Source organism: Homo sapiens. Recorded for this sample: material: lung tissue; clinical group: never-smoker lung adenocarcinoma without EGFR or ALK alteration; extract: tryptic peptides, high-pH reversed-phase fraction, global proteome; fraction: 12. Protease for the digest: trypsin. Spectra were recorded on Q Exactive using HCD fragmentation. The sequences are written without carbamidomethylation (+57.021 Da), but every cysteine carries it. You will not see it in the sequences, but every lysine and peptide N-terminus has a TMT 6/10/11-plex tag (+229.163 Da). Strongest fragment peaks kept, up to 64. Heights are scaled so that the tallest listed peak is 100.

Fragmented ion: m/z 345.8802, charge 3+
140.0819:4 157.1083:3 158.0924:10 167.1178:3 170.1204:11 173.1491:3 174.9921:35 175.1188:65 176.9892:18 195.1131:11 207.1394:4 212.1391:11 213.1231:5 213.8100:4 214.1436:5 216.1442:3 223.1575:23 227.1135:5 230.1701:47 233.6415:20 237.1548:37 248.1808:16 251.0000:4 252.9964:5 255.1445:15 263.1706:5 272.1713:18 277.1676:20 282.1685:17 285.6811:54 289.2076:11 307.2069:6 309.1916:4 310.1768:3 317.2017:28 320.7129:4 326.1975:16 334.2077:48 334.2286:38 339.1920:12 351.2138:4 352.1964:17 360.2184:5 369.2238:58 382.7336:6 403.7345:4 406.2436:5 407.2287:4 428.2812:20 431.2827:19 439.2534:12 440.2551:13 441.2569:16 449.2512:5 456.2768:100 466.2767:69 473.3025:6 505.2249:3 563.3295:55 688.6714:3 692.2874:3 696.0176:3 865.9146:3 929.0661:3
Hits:
* SRPPPPR: 0.70
* SPRPPPR: 0.05
The order of two neighbouring residues is in doubt.
Measured neutral mass: 1034.619 Da
Annotated peaks (top candidate):
140.0819 4 none
157.1083 3 y1-H2O
158.0924 10 y1-NH3
167.1178 3 PP-CO internal
170.1204 11 none
173.1491 3 none
174.9921 35 none
175.1188 65 y1
176.9892 18 none
195.1131 11 PP internal
207.1394 4 none
212.1391 11 none
213.1231 5 none
213.8100 4 none
214.1436 5 none
216.1442 3 none
223.1575 23 none
227.1135 5 none
230.1701 47 tag ion
233.6415 20 y4++
237.1548 37 b2++
248.1808 16 none
251.0000 4 none
252.9964 5 none
255.1445 15 y2-NH3
263.1706 5 none
272.1713 18 y2
277.1676 20 b3-NH3++
282.1685 17 y5++
285.6811 54 b3++
289.2076 11 a1
307.2069 6 none
309.1916 4 none
310.1768 3 none
317.2017 28 b1
320.7129 4 none
326.1975 16 none
334.2077 48 b4++
334.2286 38 none
339.1920 12 none
351.2138 4 y3-H2O
352.1964 17 y3-NH3
360.2184 5 y6++
369.2238 58 y3
382.7336 6 b5++
403.7345 4 none
406.2436 5 none
407.2287 4 none
428.2812 20 none
431.2827 19 none
439.2534 12 none
440.2551 13 none
441.2569 16 none
449.2512 5 y4-NH3
456.2768 100 b2-NH3
466.2767 69 y4
473.3025 6 b2
505.2249 3 none
563.3295 55 y5
688.6714 3 none
692.2874 3 none
696.0176 3 none
865.9146 3 none
929.0661 3 none